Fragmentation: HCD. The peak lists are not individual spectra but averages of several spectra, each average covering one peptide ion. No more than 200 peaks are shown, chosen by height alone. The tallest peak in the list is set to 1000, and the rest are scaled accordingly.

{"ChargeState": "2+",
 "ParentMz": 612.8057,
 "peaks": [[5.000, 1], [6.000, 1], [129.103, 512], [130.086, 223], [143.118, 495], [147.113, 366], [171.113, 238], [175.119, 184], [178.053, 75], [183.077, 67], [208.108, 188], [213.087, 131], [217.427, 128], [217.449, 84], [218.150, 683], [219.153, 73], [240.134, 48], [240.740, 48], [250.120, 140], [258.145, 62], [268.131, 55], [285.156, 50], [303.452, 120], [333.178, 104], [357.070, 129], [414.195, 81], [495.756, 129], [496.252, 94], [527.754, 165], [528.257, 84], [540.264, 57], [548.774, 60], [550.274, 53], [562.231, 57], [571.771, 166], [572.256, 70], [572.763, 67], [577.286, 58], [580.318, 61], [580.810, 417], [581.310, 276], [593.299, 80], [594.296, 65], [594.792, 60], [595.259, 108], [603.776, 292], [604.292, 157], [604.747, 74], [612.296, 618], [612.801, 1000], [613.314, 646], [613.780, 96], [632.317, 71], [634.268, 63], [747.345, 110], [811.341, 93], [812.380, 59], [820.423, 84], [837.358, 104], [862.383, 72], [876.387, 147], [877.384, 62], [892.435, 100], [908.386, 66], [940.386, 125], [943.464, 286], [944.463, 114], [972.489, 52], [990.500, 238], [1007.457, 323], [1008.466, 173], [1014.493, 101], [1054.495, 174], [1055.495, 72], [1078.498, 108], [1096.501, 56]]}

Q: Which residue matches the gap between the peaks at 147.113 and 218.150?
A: The gap equals 71.037 and corresponds to alanine (A), which has a residue mass of 71.037.

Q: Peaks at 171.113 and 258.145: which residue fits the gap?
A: A difference of 87.032 is observed; it matches serine (S), residue mass 87.032.

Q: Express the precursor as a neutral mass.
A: The expression (m/z − 1.00728) × 2 evaluates to 1223.597 Da.

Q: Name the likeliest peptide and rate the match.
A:
1) AVSM[+15.9949]ARPYN[+0.9840]AK - 99%

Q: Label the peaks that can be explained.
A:
mz,ion
129.10,y1-H2O
130.09,y1-NH3
143.12,a2
147.11,y1
171.11,b2
218.15,y2
219.15,y2 13C
240.13,b3-H2O
258.15,b3
333.18,y3
495.76,y9-CH4SO^2
496.25,y9-CH4SO^2 13C
527.75,y9^2
528.26,y9^2 13C
577.29,y10^2
580.81,parent-CH4SO^2
581.31,parent-CH4SO^2 13C
593.30,y5
594.30,y5 13C
604.29,parent-NH3^2
612.80,parent^2
632.32,b6
820.42,y7
892.44,b8
943.46,b9-CH4SO
944.46,b9-CH4SO 13C
990.50,y9-CH4SO
1007.46,b9
1008.47,b9 13C
1014.49,b10-CH4SO
1054.50,y9
1055.50,y9 13C
1078.50,b10

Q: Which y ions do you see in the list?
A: y1, y2, y3, y5, y7, y9 and y10.

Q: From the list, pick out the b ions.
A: b2, b3, b6, b8, b9 and b10.

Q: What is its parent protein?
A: Universal stress protein A (uspA, P0AED0), residues 23 to 33.